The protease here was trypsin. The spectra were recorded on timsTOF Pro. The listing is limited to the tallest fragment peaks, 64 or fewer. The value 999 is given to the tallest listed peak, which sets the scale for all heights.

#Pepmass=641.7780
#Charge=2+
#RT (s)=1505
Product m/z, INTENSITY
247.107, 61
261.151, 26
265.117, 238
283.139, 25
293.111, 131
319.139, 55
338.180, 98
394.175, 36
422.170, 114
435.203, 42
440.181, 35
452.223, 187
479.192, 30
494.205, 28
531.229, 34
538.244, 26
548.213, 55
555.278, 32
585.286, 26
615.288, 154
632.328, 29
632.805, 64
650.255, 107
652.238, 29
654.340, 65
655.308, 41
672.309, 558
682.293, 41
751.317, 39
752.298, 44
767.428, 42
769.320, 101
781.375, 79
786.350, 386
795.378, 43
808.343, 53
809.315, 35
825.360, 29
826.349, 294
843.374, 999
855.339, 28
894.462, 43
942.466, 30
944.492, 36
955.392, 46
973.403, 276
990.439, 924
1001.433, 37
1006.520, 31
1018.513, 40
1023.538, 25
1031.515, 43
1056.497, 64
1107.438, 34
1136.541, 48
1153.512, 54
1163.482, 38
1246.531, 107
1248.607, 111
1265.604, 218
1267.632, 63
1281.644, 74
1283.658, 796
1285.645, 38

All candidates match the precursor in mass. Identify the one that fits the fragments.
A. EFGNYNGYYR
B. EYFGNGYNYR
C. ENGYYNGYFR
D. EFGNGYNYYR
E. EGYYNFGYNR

B fits best. Counting the matched b and y ions gives 3 for A, 10 for B, 1 for C, 3 for D and 2 for E.

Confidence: confident
Peak identities:
m/z 265.117: a2
m/z 293.111: b2
m/z 319.139: int FGN
m/z 338.180: y2
m/z 422.170: b3-H2O
m/z 435.203: y3-NH3
m/z 440.181: b3
m/z 452.223: y3
m/z 479.192: b4-H2O
m/z 615.288: y4
m/z 650.255: b6-H2O
m/z 672.309: y5
m/z 769.320: y6-NH3
m/z 786.350: y6
m/z 826.349: y7-NH3
m/z 843.374: y7
m/z 973.403: y8-NH3
m/z 990.439: y8
m/z 1153.512: y9